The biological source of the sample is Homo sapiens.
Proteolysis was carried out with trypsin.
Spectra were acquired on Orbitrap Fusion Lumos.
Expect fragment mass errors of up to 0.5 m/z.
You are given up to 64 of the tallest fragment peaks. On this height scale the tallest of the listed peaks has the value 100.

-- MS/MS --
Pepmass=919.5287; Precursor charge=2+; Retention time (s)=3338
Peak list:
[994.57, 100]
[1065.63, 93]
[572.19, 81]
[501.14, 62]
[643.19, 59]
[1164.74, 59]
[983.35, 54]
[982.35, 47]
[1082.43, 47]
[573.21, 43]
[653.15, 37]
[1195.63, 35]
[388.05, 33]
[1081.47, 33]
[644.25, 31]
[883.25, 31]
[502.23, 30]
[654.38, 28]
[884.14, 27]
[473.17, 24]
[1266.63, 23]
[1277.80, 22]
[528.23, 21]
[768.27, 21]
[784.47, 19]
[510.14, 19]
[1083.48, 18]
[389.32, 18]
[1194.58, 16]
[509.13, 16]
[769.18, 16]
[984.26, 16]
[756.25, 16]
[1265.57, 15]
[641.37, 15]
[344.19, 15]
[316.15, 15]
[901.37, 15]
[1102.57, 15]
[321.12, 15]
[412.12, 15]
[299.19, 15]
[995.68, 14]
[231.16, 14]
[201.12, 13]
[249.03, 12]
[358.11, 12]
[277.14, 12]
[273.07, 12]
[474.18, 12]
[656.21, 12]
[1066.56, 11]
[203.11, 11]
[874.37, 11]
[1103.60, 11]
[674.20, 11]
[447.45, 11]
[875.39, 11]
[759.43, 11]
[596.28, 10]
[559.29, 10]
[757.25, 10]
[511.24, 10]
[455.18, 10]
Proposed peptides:
1. DSIR(+14.02)SGGPVVVLVQLER - 0.50
Neutral mass: 1837.043 Da
Explained peaks:
1265.57	y12
316.15	b3
883.25	b9
982.35	b10
1081.47	b11
1194.58	b12
756.25	a8
528.23	y4-NH3 or y9^2